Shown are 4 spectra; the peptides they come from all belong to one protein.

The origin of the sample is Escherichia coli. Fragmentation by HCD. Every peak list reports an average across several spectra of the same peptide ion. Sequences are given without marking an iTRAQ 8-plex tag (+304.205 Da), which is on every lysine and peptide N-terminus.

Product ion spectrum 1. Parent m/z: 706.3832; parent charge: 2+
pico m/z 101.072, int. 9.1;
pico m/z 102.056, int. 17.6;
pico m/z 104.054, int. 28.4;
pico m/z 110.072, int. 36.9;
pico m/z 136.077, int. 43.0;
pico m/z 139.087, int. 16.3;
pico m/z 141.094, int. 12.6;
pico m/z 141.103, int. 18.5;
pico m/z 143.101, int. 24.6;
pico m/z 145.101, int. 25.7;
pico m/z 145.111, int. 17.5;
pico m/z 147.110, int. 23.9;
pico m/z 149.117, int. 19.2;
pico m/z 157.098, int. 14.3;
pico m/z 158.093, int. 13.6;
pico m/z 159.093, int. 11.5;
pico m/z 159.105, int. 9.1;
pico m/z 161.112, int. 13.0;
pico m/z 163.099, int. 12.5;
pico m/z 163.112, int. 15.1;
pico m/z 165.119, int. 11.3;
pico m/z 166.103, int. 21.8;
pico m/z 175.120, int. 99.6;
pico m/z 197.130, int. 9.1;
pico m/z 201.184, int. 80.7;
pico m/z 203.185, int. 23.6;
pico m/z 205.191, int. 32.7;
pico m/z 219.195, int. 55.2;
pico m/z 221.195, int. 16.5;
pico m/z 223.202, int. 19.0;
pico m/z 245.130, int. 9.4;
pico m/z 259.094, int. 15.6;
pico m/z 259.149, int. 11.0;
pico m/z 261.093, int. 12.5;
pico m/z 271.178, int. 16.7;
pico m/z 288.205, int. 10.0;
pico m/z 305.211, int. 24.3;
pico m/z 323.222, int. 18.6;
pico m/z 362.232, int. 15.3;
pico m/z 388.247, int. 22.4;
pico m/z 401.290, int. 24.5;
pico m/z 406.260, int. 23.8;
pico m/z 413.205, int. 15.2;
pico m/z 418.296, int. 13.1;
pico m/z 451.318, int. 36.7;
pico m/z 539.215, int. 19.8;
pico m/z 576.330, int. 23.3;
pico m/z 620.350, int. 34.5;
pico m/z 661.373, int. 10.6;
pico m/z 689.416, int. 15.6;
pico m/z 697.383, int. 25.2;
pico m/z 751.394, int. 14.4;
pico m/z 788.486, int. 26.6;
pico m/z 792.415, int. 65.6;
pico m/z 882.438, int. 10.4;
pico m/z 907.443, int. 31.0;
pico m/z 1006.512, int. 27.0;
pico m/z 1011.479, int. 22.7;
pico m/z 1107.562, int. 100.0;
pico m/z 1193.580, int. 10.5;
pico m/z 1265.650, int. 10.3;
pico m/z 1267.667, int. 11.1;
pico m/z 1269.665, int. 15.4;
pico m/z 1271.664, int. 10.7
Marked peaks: 175.120 y1, 288.205 y2, 401.290 y3, 661.373 y5, 792.415 y6, 907.443 y7, 1006.512 y8, 406.260 b1, 620.350 b3, 751.394 b4, 882.438 b5, 1011.479 b6, 158.093 y1-NH3, 271.178 y2-NH3, 1107.562 b7-NH3, 697.383 prec-H2O++, 102.056 E immonium, 104.054 M immonium, 305.211 whole tag
Potential peptides: {"TVN(+0.98)MMELIR": 0.99}

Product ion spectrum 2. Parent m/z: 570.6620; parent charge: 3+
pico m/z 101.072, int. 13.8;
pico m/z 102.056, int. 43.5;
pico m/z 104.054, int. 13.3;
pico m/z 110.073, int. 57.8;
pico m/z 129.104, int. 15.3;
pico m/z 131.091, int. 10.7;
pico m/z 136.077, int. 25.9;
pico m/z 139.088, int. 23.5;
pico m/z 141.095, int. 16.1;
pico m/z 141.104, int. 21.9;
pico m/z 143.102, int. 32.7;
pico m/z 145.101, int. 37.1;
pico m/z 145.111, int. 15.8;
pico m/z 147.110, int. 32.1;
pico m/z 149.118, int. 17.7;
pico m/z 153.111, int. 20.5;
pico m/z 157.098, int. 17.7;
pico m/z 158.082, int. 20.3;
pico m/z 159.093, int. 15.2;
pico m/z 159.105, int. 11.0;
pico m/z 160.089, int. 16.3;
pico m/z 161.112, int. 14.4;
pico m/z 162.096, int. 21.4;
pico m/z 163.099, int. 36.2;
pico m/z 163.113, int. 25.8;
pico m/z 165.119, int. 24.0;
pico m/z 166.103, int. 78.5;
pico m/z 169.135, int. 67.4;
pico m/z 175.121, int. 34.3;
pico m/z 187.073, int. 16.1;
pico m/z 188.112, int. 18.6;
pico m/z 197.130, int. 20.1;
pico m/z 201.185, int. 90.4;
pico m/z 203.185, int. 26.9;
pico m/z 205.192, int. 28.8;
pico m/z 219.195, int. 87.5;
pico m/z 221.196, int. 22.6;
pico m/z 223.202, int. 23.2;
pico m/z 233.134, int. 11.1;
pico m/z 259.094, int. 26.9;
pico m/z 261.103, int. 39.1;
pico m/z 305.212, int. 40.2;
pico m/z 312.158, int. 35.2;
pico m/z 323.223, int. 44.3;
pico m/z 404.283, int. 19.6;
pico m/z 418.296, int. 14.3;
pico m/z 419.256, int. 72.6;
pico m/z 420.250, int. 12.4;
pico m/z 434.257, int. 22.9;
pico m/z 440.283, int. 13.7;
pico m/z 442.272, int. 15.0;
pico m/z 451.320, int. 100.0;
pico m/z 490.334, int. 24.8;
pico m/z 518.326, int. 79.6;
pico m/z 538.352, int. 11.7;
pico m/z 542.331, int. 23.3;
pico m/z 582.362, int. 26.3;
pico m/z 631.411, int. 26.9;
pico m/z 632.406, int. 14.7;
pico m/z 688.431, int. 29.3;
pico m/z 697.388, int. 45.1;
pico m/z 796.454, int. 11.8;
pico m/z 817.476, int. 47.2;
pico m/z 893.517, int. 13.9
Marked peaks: 451.320 y1, 582.362 y2, 697.388 y3, 796.454 y4, 893.517 y5, 419.256 b1, 518.326 b2, 631.411 b3, 688.431 b4, 817.476 b5, 490.334 a2, 312.158 int. PVD, 102.056 E immonium, 104.054 M immonium, 305.212 whole tag, 632.406 b3 M+1
Potential peptides: {"NVLGEPVDMK": 0.99}

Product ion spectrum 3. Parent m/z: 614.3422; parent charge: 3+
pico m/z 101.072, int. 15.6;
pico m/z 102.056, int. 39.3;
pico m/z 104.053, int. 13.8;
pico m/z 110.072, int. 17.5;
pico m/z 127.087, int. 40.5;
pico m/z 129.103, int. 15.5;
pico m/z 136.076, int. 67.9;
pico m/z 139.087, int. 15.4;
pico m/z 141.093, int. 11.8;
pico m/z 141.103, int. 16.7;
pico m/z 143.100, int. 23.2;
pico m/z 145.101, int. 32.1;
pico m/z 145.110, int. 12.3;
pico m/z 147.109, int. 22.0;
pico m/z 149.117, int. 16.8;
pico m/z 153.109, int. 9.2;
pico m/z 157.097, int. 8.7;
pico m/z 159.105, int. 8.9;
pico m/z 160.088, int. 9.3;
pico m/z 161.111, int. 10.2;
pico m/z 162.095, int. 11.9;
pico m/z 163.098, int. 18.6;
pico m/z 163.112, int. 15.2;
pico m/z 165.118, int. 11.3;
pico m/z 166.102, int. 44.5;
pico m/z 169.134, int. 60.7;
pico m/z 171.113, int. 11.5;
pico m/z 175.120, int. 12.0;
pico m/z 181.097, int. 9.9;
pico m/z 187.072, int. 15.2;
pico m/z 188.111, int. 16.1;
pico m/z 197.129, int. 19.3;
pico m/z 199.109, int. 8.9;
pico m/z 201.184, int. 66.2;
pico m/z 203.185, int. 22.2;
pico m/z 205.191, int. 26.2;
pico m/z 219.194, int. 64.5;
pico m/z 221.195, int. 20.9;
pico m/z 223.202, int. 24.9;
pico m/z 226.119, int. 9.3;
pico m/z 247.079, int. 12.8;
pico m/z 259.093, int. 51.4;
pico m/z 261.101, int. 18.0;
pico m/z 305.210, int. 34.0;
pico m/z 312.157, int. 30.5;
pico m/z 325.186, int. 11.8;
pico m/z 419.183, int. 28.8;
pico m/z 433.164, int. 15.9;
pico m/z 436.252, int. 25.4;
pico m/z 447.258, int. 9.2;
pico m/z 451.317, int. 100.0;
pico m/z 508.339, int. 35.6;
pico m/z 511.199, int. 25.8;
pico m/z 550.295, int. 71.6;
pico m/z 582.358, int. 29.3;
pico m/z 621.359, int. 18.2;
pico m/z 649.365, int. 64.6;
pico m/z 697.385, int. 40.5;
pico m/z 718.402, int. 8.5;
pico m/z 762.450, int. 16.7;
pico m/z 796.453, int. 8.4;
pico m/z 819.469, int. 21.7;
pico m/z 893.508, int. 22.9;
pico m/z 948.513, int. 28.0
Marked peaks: 451.317 y1, 582.358 y2, 697.385 y3, 796.453 y4, 893.508 y5, 447.258 y5++, 436.252 b1, 550.295 b2, 649.365 b3, 762.450 b4, 819.469 b5, 948.513 b6, 312.157 int. PVD, 102.056 E immonium, 104.053 M immonium, 305.210 whole tag
Potential peptides: {"MNVLGEPVDMK": 0.99}

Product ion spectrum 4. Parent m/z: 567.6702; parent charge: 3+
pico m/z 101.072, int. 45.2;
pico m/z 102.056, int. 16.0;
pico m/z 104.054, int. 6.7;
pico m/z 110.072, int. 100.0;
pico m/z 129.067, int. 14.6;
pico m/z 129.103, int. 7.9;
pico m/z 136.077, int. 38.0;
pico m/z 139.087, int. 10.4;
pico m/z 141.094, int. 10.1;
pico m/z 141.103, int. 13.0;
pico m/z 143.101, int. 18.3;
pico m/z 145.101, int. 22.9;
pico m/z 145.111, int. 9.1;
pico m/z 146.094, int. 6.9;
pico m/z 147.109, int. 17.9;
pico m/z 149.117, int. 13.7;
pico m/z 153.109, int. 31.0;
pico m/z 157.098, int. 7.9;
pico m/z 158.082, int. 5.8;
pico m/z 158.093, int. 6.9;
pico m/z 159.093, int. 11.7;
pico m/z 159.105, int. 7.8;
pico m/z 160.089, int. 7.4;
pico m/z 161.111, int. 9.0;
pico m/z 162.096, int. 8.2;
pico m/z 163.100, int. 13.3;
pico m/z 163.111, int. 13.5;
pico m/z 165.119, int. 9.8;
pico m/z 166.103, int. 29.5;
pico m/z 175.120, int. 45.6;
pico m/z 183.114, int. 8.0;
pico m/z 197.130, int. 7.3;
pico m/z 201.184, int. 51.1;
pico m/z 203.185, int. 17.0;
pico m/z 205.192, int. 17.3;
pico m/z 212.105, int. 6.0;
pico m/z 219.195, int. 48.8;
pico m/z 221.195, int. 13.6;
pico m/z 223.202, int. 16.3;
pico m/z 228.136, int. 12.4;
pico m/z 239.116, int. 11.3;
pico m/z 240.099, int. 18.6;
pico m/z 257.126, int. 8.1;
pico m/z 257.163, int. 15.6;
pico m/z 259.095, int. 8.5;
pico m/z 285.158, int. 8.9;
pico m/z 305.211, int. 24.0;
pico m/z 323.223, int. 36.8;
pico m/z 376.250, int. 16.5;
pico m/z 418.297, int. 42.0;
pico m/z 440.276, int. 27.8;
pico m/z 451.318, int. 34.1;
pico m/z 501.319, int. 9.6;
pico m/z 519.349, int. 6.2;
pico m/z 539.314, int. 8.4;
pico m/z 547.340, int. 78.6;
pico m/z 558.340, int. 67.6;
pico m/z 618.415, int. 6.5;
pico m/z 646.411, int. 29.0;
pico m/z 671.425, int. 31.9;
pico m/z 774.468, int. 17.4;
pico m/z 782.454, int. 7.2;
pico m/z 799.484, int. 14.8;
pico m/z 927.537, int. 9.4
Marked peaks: 175.120 y1, 501.319 y5, 558.340 y6, 671.425 y7, 799.484 y8, 927.537 y9, 418.297 b1, 547.340 b2, 646.411 b3, 774.468 b4, 158.093 y1-NH3, 257.163 y2-NH3, 782.454 y8-NH3, 519.349 a2, 618.415 a3, 228.136 int. LGG, 285.158 int. LGGG, 101.072 Q immonium, 102.056 E immonium, 305.211 whole tag
Potential peptides: {"LEVQQQLGGGIVR": 0.99}

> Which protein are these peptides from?
ATP synthase subunit beta (atpD, P0ABB4).

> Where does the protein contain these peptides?
LEVQQQLGGGIVR (41-53), MNVLGEPVDMK (89-99), NVLGEPVDMK (90-99), TVNMMELIR (157-165).

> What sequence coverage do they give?
Coverage by residue: 33 of 460 (7%).